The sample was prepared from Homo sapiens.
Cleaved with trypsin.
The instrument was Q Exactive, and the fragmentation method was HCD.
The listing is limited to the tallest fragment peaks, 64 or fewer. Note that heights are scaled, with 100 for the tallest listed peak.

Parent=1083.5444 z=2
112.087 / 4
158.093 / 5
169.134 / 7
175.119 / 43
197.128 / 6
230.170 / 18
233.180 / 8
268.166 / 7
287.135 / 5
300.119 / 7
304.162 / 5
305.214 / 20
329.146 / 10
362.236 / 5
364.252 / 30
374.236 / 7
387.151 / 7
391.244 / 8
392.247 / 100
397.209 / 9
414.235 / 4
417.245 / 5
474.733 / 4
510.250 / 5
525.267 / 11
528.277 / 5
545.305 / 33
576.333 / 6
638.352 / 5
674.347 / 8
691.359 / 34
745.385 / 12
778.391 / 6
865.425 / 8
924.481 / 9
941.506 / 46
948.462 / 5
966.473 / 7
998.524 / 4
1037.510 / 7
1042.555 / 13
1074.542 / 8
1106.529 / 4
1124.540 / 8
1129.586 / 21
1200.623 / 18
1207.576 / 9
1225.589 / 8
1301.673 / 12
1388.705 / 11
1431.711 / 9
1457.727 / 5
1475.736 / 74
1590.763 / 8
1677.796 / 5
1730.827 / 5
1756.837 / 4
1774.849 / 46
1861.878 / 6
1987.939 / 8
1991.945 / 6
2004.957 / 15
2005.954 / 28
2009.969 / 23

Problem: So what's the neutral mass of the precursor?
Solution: From (m/z − 1.00728) × 2 we get 2165.074 Da.

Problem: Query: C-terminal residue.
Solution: Arginine, i.e. R.

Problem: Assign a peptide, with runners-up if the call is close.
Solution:
#1 (+304.21)-SPSDSSTASTPVAEQIER: 0.99

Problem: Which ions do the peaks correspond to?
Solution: y1 at 175.12, y2 at 304.16, y3 at 417.25, y4 at 545.31, y5 at 674.35, y6 at 745.39, y8 at 941.51, y9 at 1042.56, y10 at 1129.59, y11 at 1200.62, y12 at 1301.67, y13 at 1388.71, y14 at 1475.74, y15 at 1590.76, y16 at 1677.80, y17 at 1774.85, b1 at 392.25, b3 at 576.33, b4 at 691.36, b5 at 778.39, b6 at 865.43, b7 at 966.47, b8 at 1037.51, b9 at 1124.54, b10 at 1225.59, y1-17 at 158.09, y2-17 at 287.14, y4-17 at 528.28, y8-17 at 924.48, y14-18 at 1457.73, y17-18 at 1756.84, b7-18 at 948.46, b9-18 at 1106.53, b10-18 at 1207.58, a1 at 364.25, precursor-18(2+) at 1074.54, PV-28 internal at 169.13, PV internal at 197.13, PVA internal at 268.17, PSD internal at 300.12, AEQ internal at 329.15, PSDS internal at 387.15, PVAE internal at 397.21, PVAEQ internal at 525.27, PVAEQI internal at 638.35, R-17 immonium at 112.09, whole tag at 305.21

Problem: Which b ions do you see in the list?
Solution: b1, b3, b4, b5, b6, b7, b8, b9 and b10.

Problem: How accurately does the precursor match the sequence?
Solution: Error -1.4 ppm vs. calculated m/z 1083.5459.